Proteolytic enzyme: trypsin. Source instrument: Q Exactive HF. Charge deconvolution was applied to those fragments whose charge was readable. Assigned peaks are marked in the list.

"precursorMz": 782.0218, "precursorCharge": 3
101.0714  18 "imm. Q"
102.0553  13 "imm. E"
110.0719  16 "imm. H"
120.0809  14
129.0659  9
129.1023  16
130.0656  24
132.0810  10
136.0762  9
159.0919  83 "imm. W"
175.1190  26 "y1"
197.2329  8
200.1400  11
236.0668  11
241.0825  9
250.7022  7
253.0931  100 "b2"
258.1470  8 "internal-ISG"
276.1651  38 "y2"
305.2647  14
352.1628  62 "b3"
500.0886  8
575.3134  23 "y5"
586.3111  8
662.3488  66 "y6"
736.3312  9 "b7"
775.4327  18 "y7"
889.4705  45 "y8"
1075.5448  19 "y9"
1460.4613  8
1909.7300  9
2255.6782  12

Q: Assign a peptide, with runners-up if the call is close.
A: DHVPADTM[Oxidation]EEQWNISGLETR (confidence 99%)

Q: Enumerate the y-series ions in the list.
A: y1, y2, y5, y6, y7, y8 and y9.

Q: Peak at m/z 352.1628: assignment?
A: The annotation at m/z 352.1628 is b3, which stands for the first 3 residues (DHV), charge 1+.

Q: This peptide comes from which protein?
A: Protein translocase subunit SecA (secA, Q0K6N3), residues 700 to 719.